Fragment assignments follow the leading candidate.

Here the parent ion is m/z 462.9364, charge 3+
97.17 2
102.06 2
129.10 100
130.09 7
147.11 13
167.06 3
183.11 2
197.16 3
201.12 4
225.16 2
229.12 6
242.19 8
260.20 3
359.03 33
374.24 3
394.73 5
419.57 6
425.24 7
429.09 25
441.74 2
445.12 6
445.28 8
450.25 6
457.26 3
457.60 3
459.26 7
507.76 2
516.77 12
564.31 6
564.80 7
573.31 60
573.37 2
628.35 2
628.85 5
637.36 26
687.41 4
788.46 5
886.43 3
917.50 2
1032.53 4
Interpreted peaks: {"immonium E": 102.06, "y(1)-H2O+": 129.10, "y(1)-NH3+": 130.09, "y(1)+": 147.11, "internal-LD-CO": 201.12, "b(2)-NH3+": 225.16, "internal-LD": 229.12, "b(2)+": 242.19, "y(2)+": 260.20, "y(3)+": 374.24, "y(7)++": 394.73, "y(11)+++": 425.24, "y(4)+": 445.28, "y(8)-H2O++": 450.25, "p-NH3+++": 457.26, "p-NH3+++ 13C": 457.60, "y(8)++": 459.26, "y(9)-H2O++": 507.76, "y(9)++": 516.77, "b(10)++": 564.31, "y(10)-NH3++": 564.80, "y(10)++": 573.31, "y(5)+": 573.37, "y(11)-H2O++": 628.35, "y(11)-NH3++": 628.85, "y(11)++": 637.36, "y(6)+": 687.41, "y(7)+": 788.46, "y(8)+": 917.50, "y(9)+": 1032.53}
Best match: LKLDETNKANIK
How sure: 99%
PTMs: none
Calculated mass: 1385.7878 Da
Precursor mass error: -0.3 ppm
Intensity explained: 79%
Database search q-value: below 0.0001
Organism: Drosophila melanogaster

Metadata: Species: Drosophila melanogaster. Experimental condition: strain: S2R+; material: cells; genotype: control knockdown (lacZ dsRNA). Digested with trypsin. The spectra come from Q Exactive Plus, and fragmentation was by HCD.